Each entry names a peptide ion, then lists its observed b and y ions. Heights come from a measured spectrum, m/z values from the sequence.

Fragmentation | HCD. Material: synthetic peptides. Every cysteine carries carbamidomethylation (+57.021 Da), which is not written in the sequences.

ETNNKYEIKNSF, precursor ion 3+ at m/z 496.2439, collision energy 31
166.086;73.93% = y1,
231.098;11.60% = b2,
253.118;26.10% = y2,
304.674;8.70% = y5^2,
367.161;14.49% = y3,
495.256;100.00% = y4,
514.774;27.54% = y8^2,
571.796;21.74% = y9^2,
608.340;81.15% = y5,
628.817;46.39% = y10^2,
679.341;27.54% = y11^2,
737.383;34.79% = y6,
750.342;5.80% = b6,
900.446;26.10% = y7

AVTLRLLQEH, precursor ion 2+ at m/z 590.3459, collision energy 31
156.077;100.00% = y1,
171.113;12.00% = b2,
272.160;6.00% = b3,
285.119;21.00% = y2,
413.178;8.00% = y3,
448.290;2.00% = b8^2,
454.769;3.00% = y7^2,
505.293;18.99% = y8^2,
526.262;4.00% = y4,
541.346;7.00% = b5,
554.827;7.00% = y9^2,
639.346;4.00% = y5,
654.430;6.00% = b6,
767.514;21.00% = b7,
795.447;5.00% = y6,
895.572;30.00% = b8,
908.531;5.00% = y7,
1009.579;22.00% = y8,
1024.615;62.99% = b9

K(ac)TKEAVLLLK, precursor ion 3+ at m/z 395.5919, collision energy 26
147.113;52.98% = y1,
243.686;18.01% = y4^2,
260.197;52.00% = y2,
272.160;5.00% = b2,
300.671;23.00% = b5^2,
350.205;5.00% = b6^2,
373.281;60.01% = y3,
457.308;3.00% = y8^2,
486.365;100.00% = y4,
507.832;4.00% = y9^2,
529.298;16.00% = b4,
585.433;20.00% = y5,
600.335;91.02% = b5,
656.471;5.00% = y6,
699.404;52.98% = b6,
812.488;20.00% = b7,
925.572;5.00% = b8

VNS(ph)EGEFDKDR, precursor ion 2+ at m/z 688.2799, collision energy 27
175.119;48.00% = y1,
214.119;39.99% = b2,
290.146;16.00% = y2,
381.117;18.01% = b3,
418.241;49.00% = y3,
433.704;11.00% = y7^2,
498.225;21.00% = y8^2,
510.160;8.00% = b4,
581.724;54.00% = y9^2,
638.746;45.00% = y10^2,
680.336;48.00% = y5,
696.224;4.00% = b6,
809.379;17.00% = y6,
843.292;2.00% = b7,
866.400;100.00% = y7,
958.319;7.00% = b8,
995.443;47.00% = y8,
1086.414;2.00% = b9,
1162.441;18.99% = y9,
1201.441;11.00% = b10

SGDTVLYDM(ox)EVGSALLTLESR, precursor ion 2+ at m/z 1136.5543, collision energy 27
175.119;5.00% = y1,
260.088;5.00% = b3,
262.151;18.99% = y2,
361.135;16.00% = b4,
391.194;28.00% = y3,
460.204;32.01% = b5,
504.278;23.00% = y4,
573.288;25.00% = b6,
605.325;56.01% = y5,
718.409;31.01% = y6,
736.351;17.00% = b7,
831.493;25.00% = y7,
850.414;2.00% = y15^2,
851.378;7.00% = b8,
902.531;16.00% = y8,
906.956;12.00% = y16^2,
956.490;2.00% = y17^2,
989.563;18.01% = y9,
998.414;5.00% = b9,
1046.584;100.00% = y10,
1145.652;33.01% = y11,
1226.525;15.00% = b11,
1274.695;22.00% = y12,
1283.546;5.00% = b12,
1370.578;2.00% = b13,
1421.730;18.01% = y13,
1441.615;5.00% = b14,
1536.757;62.01% = y14,
1554.699;5.00% = b15,
1667.783;4.00% = b16,
1699.821;56.98% = y15,
1768.831;2.00% = b17,
1812.905;32.01% = y16

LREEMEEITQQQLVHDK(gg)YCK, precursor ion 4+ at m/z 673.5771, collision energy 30
147.113;7.00% = y1,
307.143;10.00% = y2,
394.684;5.00% = b6^2,
459.205;10.00% = b7^2,
470.207;4.00% = y3,
482.719;6.00% = y6^2,
515.747;2.00% = b8^2,
528.278;14.00% = b4,
532.253;6.00% = y7^2,
554.607;6.00% = y12^3,
566.271;14.00% = b9^2,
588.795;5.00% = y8^2,
635.316;3.00% = y14^3,
652.824;11.00% = y9^2,
659.318;30.00% = b5,
712.345;7.00% = y4,
716.854;23.00% = y10^2,
758.359;3.00% = b12^2,
780.883;18.01% = y11^2,
788.361;31.01% = b6,
827.372;11.00% = y5,
831.407;87.99% = y12^2,
887.949;17.00% = y13^2,
917.403;100.00% = b7,
952.470;6.00% = y14^2,
964.431;21.00% = y6,
1030.487;20.00% = b8,
1063.499;11.00% = y7,
1131.535;4.00% = b9,
1176.583;6.00% = y8

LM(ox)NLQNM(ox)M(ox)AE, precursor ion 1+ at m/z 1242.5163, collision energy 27
261.127;13.00% = b2,
366.133;22.00% = y3,
375.170;34.01% = b3,
488.254;45.00% = b4,
513.168;41.99% = y4,
616.312;40.99% = b5,
627.211;100.00% = y5,
730.355;38.99% = b6,
755.270;60.99% = y6,
868.354;25.00% = y7,
877.391;43.99% = b7,
982.397;45.00% = y8,
1024.426;24.00% = b8,
1095.463;32.01% = b9

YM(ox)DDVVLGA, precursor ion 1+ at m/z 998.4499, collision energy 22
311.106;6.00% = b2,
359.229;2.00% = y4,
426.133;7.00% = b3,
458.297;2.00% = y5,
541.160;17.00% = b4,
640.228;62.99% = b5,
688.351;3.00% = y7,
739.297;100.00% = b6,
852.381;99.02% = b7,
909.402;27.00% = b8

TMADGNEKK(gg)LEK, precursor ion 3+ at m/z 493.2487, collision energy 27
147.113;2.00% = y1,
233.095;7.00% = b2,
276.155;1.00% = y2,
530.293;12.00% = y8^2,
587.807;10.00% = y9^2,
623.325;100.00% = y10^2,
631.377;1.00% = y4,
688.846;16.00% = y11^2

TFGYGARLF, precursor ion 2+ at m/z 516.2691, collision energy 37
166.086;5.00% = y1,
249.123;13.00% = b2,
279.170;2.00% = y2,
306.145;7.00% = b3,
435.271;1.00% = y3,
506.309;2.00% = y4,
563.330;28.00% = y5,
726.393;15.00% = y6,
783.415;100.00% = y7,
930.483;5.00% = y8

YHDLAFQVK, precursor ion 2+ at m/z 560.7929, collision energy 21
147.113;10.00% = y1,
246.181;6.00% = y2,
301.130;100.00% = b2,
374.240;3.00% = y3,
416.156;18.01% = b3,
438.206;3.00% = b7^2,
479.261;71.00% = y8^2,
487.740;1.00% = b8^2,
521.308;10.00% = y4,
529.241;9.00% = b4,
592.345;15.00% = y5,
600.278;8.00% = b5,
705.429;17.00% = y6,
747.346;3.00% = b6,
820.456;89.01% = y7,
875.405;6.00% = b7,
957.515;1.00% = y8,
974.473;8.00% = b8

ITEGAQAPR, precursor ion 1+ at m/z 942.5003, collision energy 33
175.119;9.00% = y1,
272.172;38.99% = y2,
343.209;16.00% = y3,
471.267;11.00% = y4,
472.240;18.99% = b5,
599.326;100.00% = y6,
600.299;14.00% = b6,
671.336;35.01% = b7

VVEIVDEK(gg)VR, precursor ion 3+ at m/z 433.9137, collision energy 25
175.119;22.00% = y1,
199.144;56.01% = b2,
274.187;27.00% = y2,
328.187;22.00% = b3,
380.701;10.00% = y5^2,
430.235;33.01% = y6^2,
441.271;15.00% = b4,
486.777;15.00% = y7^2,
513.777;10.00% = b8^2,
516.325;31.01% = y3,
551.299;28.00% = y8^2,
600.833;28.00% = y9^2,
645.368;30.00% = y4,
760.395;100.00% = y5,
859.463;83.01% = y6,
972.547;14.00% = y7